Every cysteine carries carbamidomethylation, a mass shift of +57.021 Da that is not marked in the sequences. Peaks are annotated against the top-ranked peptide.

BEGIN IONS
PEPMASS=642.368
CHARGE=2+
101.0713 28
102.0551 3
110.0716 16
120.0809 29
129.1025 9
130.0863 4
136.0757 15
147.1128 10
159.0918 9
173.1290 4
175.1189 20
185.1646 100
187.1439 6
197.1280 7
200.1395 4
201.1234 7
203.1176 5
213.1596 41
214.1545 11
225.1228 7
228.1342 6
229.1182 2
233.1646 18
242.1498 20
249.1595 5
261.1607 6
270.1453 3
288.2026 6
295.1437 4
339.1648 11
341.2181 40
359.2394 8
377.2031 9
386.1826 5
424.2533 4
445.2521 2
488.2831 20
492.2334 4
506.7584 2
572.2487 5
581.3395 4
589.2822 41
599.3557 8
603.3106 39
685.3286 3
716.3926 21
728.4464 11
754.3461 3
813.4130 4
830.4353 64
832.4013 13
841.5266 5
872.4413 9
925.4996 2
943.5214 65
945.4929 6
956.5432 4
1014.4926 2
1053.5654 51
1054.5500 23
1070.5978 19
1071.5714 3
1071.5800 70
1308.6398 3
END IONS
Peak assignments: 175.1189 is y1 +R | 288.2026 is y2 +I | 359.2394 is y3 +A | 488.2831 is y4 +E | 603.3106 is y5 +D | 716.3926 is y6 +I | 830.4353 is y7 +N | 943.5214 is y8 +L | 1071.5800 is y9 +Q | 213.1596 is b2 +VI | 341.2181 is b3 +Q | 925.4996 is b8 | 813.4130 is y7-NH3 | 1053.5654 is y9-H2O | 1054.5500 is y9-NH3 | 185.1646 is a2 | 200.1395 is int. LN-CO | 201.1234 is int. ID-CO | 214.1545 is int. IQ-CO | 228.1342 is int. LN | 229.1182 is int. ID | 242.1498 is int. IQ | 101.0713 is immonium Q | 102.0551 is immonium E
Best hit: VIQLNIDEAIR
Match confidence: 0.99
Not ruled out: nothing close
Modified residues: none
Molecular formula: C56H98N16O18
Theoretical neutral mass: 1282.7245 Da
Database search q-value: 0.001
Neutral mass: 1282.721 Da

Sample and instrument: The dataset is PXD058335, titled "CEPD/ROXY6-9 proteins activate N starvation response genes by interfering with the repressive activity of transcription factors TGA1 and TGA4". The sample was sourced from Arabidopsis thaliana. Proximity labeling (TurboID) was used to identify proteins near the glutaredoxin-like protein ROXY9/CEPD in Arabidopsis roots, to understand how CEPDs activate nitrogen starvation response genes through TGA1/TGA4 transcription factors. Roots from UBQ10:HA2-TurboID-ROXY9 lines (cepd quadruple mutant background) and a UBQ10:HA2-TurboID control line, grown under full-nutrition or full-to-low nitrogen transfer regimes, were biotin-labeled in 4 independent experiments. Sample conditions: strain: Col-0; material: root; treatment: biotin 150 µM, 1 h; extract: streptavidin pull-down of biotinylated proteins. Protein digestion was performed with trypsin. Instrument of acquisition: Q Exactive HF. Peaks come from MaxQuant's processed lists, in which most multiply charged fragments are given as 1+.